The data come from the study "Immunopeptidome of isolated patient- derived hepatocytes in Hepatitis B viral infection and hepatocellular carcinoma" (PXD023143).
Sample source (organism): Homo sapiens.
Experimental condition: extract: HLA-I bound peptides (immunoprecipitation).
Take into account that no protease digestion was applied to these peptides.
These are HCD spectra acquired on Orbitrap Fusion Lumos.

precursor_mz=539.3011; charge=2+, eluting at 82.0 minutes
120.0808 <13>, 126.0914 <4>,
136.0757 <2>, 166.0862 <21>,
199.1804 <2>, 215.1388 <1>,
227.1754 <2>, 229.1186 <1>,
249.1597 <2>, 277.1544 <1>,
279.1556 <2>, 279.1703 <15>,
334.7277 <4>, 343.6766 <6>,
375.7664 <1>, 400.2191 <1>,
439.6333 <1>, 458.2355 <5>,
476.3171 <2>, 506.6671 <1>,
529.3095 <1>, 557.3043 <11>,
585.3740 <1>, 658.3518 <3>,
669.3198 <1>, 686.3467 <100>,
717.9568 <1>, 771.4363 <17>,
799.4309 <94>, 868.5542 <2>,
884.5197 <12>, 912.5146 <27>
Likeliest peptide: RDSVVEILF
Certainty: 0.99
Modifications: none
Formula: C49H80N12O15
Bond coverage: 5 of 8
Source protein: Actin-related protein 10 (ACTR10, Q9NZ32)
Protein's organism: Homo sapiens
Peak annotations: y1 (166.0862); y2 (279.1703); b4 (458.2355); b5 (557.3043); b5++ (279.1556); b6 (686.3467); b6++ (343.6766); b7 (799.4309); b7++ (400.2191); b8 (912.5146); b6-NH3 (669.3198); a5 (529.3095); a6 (658.3518); a7 (771.4363); a8 (884.5197); IL-CO internal (199.1804); IL internal (227.1754); VE internal (229.1186); immonium F (120.0808)